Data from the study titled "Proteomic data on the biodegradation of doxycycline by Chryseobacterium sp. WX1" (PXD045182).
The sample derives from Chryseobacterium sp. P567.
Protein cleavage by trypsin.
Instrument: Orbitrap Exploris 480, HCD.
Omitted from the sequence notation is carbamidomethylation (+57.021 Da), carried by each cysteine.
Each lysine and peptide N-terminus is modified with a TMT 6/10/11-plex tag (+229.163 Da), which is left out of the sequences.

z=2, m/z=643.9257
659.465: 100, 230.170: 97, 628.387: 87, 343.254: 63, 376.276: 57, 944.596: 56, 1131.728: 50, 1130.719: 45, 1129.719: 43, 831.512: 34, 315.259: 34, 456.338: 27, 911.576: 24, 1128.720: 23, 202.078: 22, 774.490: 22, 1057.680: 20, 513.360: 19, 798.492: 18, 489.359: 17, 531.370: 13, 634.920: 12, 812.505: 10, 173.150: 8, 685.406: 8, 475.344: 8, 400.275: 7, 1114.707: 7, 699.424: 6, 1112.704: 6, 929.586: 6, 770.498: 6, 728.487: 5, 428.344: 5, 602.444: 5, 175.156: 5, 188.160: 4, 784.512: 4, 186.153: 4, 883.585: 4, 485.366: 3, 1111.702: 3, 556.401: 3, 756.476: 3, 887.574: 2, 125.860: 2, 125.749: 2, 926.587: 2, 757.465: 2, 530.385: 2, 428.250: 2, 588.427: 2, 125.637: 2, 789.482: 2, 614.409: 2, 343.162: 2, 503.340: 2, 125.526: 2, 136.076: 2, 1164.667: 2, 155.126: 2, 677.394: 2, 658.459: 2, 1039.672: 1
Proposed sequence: LLGN(deam)GLIK
Confidence: 98%
Chemical formula: C54[13C]8H109N11[15N]2O15 | Theoretical neutral mass: 1285.8375 Da | Mass error: -0.5 ppm | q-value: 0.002
Ion assignments:
376.276 → y1
489.359 → y2
602.444 → y3
659.465 → y4
774.490 → y5
831.512 → y6
944.596 → y7
343.254 → b1
456.338 → b2
513.360 → b3
628.387 → b4
685.406 → b5
798.492 → b6
911.576 → b7
757.465 → y5-NH3
315.259 → a1
428.344 → a2
485.366 → a3
770.498 → a6
883.585 → a7
634.920 → p-H2O 2+
343.162 → internal LGN(deam)G
230.170 → intact tag